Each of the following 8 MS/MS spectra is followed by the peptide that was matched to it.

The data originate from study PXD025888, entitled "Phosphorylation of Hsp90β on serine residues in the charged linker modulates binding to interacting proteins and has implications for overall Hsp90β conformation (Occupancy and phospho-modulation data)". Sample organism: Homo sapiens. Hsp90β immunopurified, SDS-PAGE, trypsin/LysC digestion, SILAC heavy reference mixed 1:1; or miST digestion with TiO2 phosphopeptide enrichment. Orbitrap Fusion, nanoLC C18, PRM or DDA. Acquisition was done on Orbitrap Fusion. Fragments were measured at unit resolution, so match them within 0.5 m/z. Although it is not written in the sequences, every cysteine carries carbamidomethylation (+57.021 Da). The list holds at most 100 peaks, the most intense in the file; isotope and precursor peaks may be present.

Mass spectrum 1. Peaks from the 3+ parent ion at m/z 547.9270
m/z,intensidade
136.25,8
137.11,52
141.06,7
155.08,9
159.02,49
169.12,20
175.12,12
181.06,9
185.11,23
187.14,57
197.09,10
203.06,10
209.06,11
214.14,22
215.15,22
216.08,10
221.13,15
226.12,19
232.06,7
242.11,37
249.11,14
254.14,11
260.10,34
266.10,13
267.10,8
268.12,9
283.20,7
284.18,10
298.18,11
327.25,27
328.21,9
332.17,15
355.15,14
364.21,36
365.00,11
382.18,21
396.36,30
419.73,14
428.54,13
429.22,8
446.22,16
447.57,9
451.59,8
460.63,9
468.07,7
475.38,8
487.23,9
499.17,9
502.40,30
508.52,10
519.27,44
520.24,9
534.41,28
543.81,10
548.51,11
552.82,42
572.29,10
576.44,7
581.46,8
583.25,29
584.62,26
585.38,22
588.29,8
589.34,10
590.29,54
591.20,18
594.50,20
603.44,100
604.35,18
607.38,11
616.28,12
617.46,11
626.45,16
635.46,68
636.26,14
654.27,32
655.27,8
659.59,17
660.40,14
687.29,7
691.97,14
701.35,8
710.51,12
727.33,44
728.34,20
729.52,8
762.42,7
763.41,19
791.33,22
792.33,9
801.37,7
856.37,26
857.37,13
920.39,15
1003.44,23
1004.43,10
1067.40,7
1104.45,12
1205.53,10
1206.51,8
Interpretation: TGTITTFEHAHNM(+15.99)R(+10.01) (0.99)
Precursor error: -0.8 ppm
Species: Homo sapiens
Measured neutral mass: 1640.759 Da
Stretches of unproven order: T1-G2
Identified fragments: 185.11 = y1, 332.17 = y2, 446.22 = y3, 583.25 = y4, 654.27 = y5, 791.33 = y6, 396.36 = y6(2+), 920.39 = y7, 460.63 = y7(2+), 1067.40 = y8, 534.41 = y8(2+), 635.46 = y10(2+), 691.97 = y11(2+), 159.02 = b2, 260.10 = b3, 187.14 = b4(2+), 429.22 = y3-NH3, 451.59 = y7-H2O(2+), 141.06 = b2-H2O, 242.11 = b3-H2O, 355.15 = b4-H2O, 232.06 = a3, 655.27 = y5 iso1, 792.33 = y6 iso1

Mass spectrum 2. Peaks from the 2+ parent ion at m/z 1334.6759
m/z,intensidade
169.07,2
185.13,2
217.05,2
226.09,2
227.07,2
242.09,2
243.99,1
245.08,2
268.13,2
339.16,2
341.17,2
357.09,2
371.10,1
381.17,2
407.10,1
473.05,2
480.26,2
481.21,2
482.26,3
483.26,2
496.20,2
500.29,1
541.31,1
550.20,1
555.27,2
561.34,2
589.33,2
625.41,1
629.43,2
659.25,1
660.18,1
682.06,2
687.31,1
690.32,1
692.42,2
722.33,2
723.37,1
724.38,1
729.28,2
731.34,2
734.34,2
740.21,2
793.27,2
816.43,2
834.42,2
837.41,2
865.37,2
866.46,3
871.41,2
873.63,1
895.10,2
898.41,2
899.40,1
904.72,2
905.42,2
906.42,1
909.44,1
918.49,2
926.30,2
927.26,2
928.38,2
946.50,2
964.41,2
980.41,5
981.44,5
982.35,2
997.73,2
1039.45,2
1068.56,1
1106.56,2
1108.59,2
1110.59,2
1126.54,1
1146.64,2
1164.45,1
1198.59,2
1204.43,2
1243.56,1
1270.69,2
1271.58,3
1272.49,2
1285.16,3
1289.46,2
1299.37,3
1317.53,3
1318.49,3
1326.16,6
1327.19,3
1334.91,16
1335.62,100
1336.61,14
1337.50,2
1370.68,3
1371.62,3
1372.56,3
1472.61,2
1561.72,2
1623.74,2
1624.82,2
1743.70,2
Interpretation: R(+10.01)AEISNAIDQYVTGTIGEDEDLIK(+8.01) (0.99)
Precursor error: +0.5 ppm
Species: Homo sapiens
Measured neutral mass: 2667.337 Da
Stretches of unproven order: R1-I4, S5-I8, T13-T15, G17-E18, I23-K24
Identified fragments: 268.13 = y2, 381.17 = y3, 496.20 = y4, 625.41 = y5, 740.21 = y6, 926.30 = y8, 1039.45 = y9, 480.26 = b4, 865.37 = b8, 980.41 = b9, 1108.59 = b10, 1271.58 = b11, 1370.68 = b12, 909.44 = y8-NH3, 690.32 = y13-H2O(2+), 550.20 = b5-NH3, 734.34 = b7-H2O, 339.16 = a3, 837.41 = a8, 1243.56 = a11, 927.26 = y8 iso1, 1272.49 = b11 iso1, 1371.62 = b12 iso1

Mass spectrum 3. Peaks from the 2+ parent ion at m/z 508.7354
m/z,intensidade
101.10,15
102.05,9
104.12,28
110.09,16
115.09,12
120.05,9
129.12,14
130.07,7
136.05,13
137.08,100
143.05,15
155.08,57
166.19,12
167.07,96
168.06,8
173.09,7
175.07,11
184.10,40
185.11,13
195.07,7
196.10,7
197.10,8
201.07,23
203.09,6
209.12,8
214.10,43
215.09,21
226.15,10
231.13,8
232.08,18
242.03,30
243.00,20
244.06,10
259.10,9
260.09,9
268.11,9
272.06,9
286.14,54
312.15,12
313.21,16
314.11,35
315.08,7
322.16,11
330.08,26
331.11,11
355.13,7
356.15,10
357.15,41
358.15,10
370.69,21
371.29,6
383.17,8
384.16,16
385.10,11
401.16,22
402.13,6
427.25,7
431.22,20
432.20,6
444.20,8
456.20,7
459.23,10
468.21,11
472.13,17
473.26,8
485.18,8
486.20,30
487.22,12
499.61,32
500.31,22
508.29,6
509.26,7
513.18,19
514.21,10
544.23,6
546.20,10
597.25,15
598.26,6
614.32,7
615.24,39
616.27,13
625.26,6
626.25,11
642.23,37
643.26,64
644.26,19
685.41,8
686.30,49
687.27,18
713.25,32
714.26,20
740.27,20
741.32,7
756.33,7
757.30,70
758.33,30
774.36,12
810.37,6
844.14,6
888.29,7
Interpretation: QMAAEEAMK(+8.01) (0.99)
Precursor error: +0.4 ppm
Species: Homo sapiens
Measured neutral mass: 1015.456 Da
Stretches of unproven order: none
Identified fragments: 155.08 = y1, 286.14 = y2, 357.15 = y3, 486.20 = y4, 615.24 = y5, 686.30 = y6, 757.30 = y7, 888.29 = y8, 260.09 = b2, 331.11 = b3, 402.13 = b4, 137.08 = y1-H2O, 268.11 = y2-H2O, 468.21 = y4-H2O, 597.25 = y5-H2O, 740.27 = y7-NH3, 242.03 = b2-H2O, 314.11 = b3-NH3, 384.16 = b4-H2O, 513.18 = b5-H2O, 642.23 = b6-H2O, 713.25 = b7-H2O, 101.10 = a1, 232.08 = a2, 499.61 = parent-H2O(2+), 104.12 = imm. M, 358.15 = y3 iso1, 487.22 = y4 iso1, 616.27 = y5 iso1, 687.27 = y6 iso1, 741.32 = y7-NH3 iso1, 758.33 = y7 iso1

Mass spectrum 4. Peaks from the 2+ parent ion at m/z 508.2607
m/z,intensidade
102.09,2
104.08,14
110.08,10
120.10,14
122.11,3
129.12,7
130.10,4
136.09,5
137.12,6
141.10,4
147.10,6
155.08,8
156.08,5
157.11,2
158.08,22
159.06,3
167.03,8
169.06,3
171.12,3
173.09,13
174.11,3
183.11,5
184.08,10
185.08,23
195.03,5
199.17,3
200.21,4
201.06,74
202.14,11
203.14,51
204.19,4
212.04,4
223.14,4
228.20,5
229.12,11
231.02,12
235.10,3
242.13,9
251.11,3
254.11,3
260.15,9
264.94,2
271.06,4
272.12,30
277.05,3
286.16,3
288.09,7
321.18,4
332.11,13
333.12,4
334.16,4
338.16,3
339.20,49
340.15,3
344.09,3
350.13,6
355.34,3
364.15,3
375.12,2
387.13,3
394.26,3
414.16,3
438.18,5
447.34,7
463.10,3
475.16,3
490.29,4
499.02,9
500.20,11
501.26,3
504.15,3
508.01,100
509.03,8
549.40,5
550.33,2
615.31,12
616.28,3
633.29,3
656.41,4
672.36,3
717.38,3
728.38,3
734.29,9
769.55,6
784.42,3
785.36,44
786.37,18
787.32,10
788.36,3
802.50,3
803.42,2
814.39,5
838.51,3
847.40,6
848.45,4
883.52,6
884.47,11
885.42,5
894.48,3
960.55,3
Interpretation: MVGLDIDSR(+10.01) (0.99)
Precursor error: +2.5 ppm
Species: Homo sapiens
Measured neutral mass: 1014.507 Da
Stretches of unproven order: none
Identified fragments: 185.08 = y1, 272.12 = y2, 387.13 = y3, 500.20 = y4, 615.31 = y5, 728.38 = y6, 785.36 = y7, 884.47 = y8, 231.02 = b2, 288.09 = b3, 167.03 = y1-H2O, 254.11 = y2-H2O, 203.14 = a2, 260.15 = a3, 499.02 = parent-H2O(2+), 501.26 = y4 iso1, 616.28 = y5 iso1, 786.37 = y7 iso1, 885.42 = y8 iso1

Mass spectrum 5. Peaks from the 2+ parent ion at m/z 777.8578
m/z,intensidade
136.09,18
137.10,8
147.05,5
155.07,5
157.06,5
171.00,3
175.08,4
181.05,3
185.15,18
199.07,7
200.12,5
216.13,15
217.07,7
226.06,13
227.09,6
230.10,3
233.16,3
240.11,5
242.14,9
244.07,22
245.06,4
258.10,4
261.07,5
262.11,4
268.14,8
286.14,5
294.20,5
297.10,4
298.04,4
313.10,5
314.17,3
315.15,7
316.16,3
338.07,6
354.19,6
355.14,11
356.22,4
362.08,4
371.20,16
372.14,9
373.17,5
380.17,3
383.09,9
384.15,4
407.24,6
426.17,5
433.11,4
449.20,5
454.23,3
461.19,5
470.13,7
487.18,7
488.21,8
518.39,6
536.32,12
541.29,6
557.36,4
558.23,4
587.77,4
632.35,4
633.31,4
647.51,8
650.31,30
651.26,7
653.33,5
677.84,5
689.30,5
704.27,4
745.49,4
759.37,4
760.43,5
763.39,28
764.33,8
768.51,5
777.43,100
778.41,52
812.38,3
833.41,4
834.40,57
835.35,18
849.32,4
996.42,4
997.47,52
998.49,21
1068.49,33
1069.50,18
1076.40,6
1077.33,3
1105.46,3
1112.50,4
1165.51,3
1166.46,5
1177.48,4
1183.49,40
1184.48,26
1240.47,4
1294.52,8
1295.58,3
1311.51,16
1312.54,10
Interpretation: NEQDAYAINSYTR(+10.01) (0.99)
Precursor error: +1.6 ppm
Species: Homo sapiens
Measured neutral mass: 1553.701 Da
Stretches of unproven order: N1-E2
Identified fragments: 185.15 = y1, 286.14 = y2, 449.20 = y3, 536.32 = y4, 650.31 = y5, 763.39 = y6, 834.40 = y7, 997.47 = y8, 1068.49 = y9, 1183.49 = y10, 1311.51 = y11, 244.07 = b2, 372.14 = b3, 487.18 = b4, 558.23 = b5, 268.14 = y2-H2O, 632.35 = y5-H2O, 745.49 = y6-H2O, 1165.51 = y10-H2O, 226.06 = b2-H2O, 354.19 = b3-H2O, 355.14 = b3-NH3, 470.13 = b4-NH3, 541.29 = b5-NH3, 704.27 = b6-NH3, 216.13 = a2, 136.09 = imm. Y, 356.22 = b3-NH3 iso1, 651.26 = y5 iso1, 764.33 = y6 iso1, 835.35 = y7 iso1, 998.49 = y8 iso1, 1069.50 = y9 iso1, 1184.48 = y10 iso1, 1312.54 = y11 iso1

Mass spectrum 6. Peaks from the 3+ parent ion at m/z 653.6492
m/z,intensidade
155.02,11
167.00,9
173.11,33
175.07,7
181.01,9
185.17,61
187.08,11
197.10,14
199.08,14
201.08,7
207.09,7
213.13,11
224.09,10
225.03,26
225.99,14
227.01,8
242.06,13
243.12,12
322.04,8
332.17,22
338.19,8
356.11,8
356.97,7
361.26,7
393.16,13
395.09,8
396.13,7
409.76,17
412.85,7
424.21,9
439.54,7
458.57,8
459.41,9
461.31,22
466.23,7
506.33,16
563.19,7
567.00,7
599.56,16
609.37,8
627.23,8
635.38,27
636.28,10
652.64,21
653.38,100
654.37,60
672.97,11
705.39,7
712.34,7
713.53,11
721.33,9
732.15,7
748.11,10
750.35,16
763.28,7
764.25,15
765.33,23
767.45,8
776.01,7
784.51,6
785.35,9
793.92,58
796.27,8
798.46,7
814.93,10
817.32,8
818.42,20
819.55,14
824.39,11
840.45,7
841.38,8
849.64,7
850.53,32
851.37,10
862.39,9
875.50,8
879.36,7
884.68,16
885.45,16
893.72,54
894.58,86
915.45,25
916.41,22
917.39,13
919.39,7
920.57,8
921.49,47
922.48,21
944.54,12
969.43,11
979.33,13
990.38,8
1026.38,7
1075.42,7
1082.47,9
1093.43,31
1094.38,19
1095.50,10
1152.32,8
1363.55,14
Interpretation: ATSLGR(+10.01)PEEEEDELAHR(+10.01) (0.99)
Precursor error: +0.7 ppm
Species: Homo sapiens
Measured neutral mass: 1957.926 Da
Stretches of unproven order: P7-E10
Identified fragments: 185.17 = y1, 322.04 = y2, 393.16 = y3, 506.33 = y4, 635.38 = y5, 750.35 = y6, 879.36 = y7, 1363.55 = y11, 765.33 = y12(2+), 793.92 = y13(2+), 850.53 = y14(2+), 893.72 = y15(2+), 944.54 = y16(2+), 173.11 = b2, 862.39 = y7-NH3, 155.02 = b2-H2O, 242.06 = b3-H2O, 636.28 = y5 iso1

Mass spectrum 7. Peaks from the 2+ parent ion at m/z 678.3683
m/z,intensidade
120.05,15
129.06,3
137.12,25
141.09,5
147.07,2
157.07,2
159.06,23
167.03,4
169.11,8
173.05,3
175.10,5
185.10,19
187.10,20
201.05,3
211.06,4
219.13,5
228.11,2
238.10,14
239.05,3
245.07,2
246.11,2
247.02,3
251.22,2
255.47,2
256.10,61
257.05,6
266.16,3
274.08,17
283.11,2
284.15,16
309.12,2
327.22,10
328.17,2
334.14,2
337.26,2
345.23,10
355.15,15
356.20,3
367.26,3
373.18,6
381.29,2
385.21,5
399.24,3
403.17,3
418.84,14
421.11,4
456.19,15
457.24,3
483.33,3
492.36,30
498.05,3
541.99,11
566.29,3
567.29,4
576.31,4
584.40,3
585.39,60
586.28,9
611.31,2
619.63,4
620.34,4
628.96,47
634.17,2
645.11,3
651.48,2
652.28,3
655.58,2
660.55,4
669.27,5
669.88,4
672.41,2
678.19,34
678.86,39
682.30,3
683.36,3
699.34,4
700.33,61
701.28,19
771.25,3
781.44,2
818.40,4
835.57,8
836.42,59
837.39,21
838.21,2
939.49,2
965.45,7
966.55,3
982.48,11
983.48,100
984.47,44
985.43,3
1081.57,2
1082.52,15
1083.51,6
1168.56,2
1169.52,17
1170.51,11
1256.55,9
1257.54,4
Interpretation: VSSVFK(+8.01)DEATVR(+10.01) (0.99)
Precursor error: +0.7 ppm
Species: Homo sapiens
Measured neutral mass: 1354.722 Da
Stretches of unproven order: D7-E8
Identified fragments: 185.10 = y1, 284.15 = y2, 385.21 = y3, 456.19 = y4, 700.33 = y6, 836.42 = y7, 418.84 = y7(2+), 983.48 = y8, 492.36 = y8(2+), 1082.52 = y9, 541.99 = y9(2+), 1169.52 = y10, 1256.55 = y11, 628.96 = y11(2+), 187.10 = b2, 274.08 = b3, 373.18 = b4, 167.03 = y1-H2O, 266.16 = y2-H2O, 367.26 = y3-H2O, 567.29 = y5-H2O, 682.30 = y6-H2O, 683.36 = y6-NH3, 818.40 = y7-H2O, 965.45 = y8-H2O, 169.11 = b2-H2O, 256.10 = b3-H2O, 355.15 = b4-H2O, 159.06 = a2, 246.11 = a3, 345.23 = a4, 585.39 = y5 or y10(2+), 120.05 = imm. F, 356.20 = b4-H2O iso1, 457.24 = y4 iso1, 701.28 = y6 iso1, 837.39 = y7 iso1, 984.47 = y8 iso1, 1083.51 = y9 iso1, 1170.51 = y10 iso1, 1257.54 = y11 iso1

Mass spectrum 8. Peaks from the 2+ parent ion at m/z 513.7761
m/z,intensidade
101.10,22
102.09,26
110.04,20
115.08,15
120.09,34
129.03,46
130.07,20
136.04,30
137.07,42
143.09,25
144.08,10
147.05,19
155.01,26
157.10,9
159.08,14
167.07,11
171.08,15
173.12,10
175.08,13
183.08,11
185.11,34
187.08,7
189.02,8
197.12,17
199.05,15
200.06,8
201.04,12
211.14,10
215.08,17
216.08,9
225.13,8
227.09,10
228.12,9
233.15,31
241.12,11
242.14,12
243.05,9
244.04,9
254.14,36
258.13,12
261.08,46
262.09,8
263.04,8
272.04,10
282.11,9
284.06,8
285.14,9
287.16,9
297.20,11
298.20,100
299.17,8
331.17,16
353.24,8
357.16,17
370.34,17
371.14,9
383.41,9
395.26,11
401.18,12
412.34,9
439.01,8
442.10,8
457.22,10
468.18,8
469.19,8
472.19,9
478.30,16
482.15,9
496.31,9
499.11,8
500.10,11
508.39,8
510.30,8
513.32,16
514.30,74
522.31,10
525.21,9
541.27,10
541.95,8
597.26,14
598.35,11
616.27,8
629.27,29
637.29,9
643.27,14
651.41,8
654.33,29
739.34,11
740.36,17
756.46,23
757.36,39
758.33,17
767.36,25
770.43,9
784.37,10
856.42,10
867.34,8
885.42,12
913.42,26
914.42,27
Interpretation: LGVQESDLR(+10.01) (0.99)
Precursor error: -0.4 ppm
Measured neutral mass: 1025.538 Da
Stretches of unproven order: E5-D7
Identified fragments: 185.11 = y1, 298.20 = y2, 629.27 = y5, 757.36 = y6, 856.42 = y7, 913.42 = y8, 171.08 = b2, 167.07 = y1-H2O, 395.26 = y3-H2O, 739.34 = y6-H2O, 740.36 = y6-NH3, 597.26 = b6-NH3, 143.09 = a2, 242.14 = a3, 758.33 = y6 iso1